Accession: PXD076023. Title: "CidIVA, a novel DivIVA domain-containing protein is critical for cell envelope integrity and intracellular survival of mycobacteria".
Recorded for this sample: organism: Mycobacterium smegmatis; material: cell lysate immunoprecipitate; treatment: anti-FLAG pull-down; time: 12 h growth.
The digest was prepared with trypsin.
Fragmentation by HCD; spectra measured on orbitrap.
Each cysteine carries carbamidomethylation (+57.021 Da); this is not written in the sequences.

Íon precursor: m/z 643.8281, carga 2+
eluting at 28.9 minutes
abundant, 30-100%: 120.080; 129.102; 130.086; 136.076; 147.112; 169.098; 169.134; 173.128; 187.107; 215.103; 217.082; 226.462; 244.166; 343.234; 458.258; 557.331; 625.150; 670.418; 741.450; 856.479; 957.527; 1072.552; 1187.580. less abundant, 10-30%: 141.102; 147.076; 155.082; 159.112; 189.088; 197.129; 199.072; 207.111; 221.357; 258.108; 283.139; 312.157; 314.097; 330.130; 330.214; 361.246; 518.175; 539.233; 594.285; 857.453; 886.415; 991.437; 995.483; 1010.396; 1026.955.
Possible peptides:
1. VDDTDAIVDPVK (99%)
Molecular formula: C55H91N13O22
Monoisotopic mass: 1285.6402 Da
Intensity explained: 58%
Bonds covered: 10 of 11
Annotated peaks:
  147.112 y1
  343.234 y3
  458.258 y4
  557.331 y5
  670.418 y6
  741.450 y7
  856.479 y8
  957.527 y9
  1072.552 y10
  1187.580 y11
  215.103 b2
  330.130 b3
  129.102 y1-H2O
  130.086 y1-NH3
  187.107 a2
  169.134 internal PV-CO
  189.088 internal DT-CO
  197.129 internal PV
  199.072 internal DT-H2O
  217.082 internal DT
  312.157 internal VDP